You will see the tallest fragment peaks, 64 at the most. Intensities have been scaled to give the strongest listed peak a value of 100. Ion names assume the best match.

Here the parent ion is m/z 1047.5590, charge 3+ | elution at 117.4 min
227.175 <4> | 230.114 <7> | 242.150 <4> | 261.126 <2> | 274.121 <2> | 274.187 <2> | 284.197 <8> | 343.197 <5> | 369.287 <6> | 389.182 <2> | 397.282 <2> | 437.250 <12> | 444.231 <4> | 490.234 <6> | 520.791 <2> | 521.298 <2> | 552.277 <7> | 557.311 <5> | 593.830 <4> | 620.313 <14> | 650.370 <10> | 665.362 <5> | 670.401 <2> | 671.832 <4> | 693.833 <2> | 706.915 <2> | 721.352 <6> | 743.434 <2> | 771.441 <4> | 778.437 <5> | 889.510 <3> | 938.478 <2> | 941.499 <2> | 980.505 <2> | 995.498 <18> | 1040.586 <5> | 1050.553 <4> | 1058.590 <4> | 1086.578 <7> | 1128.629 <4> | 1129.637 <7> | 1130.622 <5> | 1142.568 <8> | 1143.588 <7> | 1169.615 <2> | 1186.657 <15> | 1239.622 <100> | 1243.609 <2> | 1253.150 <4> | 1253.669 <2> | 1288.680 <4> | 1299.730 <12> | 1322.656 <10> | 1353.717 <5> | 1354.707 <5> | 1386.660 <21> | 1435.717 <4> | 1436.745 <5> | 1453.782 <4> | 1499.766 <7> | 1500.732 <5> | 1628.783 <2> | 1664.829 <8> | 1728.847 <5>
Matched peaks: y2 at 274.187, y3 at 437.250, y4 at 552.277, y5 at 665.362, y6 at 778.437, y7 at 938.478, y8 at 995.498, y9 at 1142.568, y10 at 1239.622, y10(2+) at 620.313, y11 at 1386.660, y11(2+) at 693.833, y14 at 1728.847, b2 at 227.175, b3 at 284.197, b4 at 397.282, b5 at 557.311, b6 at 670.401, b7 at 771.441, b10 at 1058.590, b11 at 1186.657, b12 at 1299.730, y11-CH4SO at 1322.656, b10-H2O at 1040.586, b11-NH3 at 1169.615, a4 at 369.287, TQ internal at 230.114, QL internal at 242.150, LM[+15.9949] internal at 261.126, IC[+57.0215] internal at 274.121, ITQ internal at 343.197, QLM[+15.9949] internal at 389.182, LGIC[+57.0215] internal at 444.231, TQLM[+15.9949] internal at 490.234
Possible identities:
- LLGIC[+57.0215]LTSTVQLITQLM[+15.9949]PFGC[+57.0215]LLDYVR (prob. 99%)
PTMs: carbamidomethylation on C5, oxidation on M17 and carbamidomethylation on C21
Chemical formula: C141H234N34O40S3
Monoisotopic mass: 3139.6484 Da
Error: +2.2 ppm
Intensity explained: 70%
Neutral mass: 3139.655 Da

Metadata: Sample from Homo sapiens. Digestion of the proteins employed trypsin. Fragment ions were generated by HCD.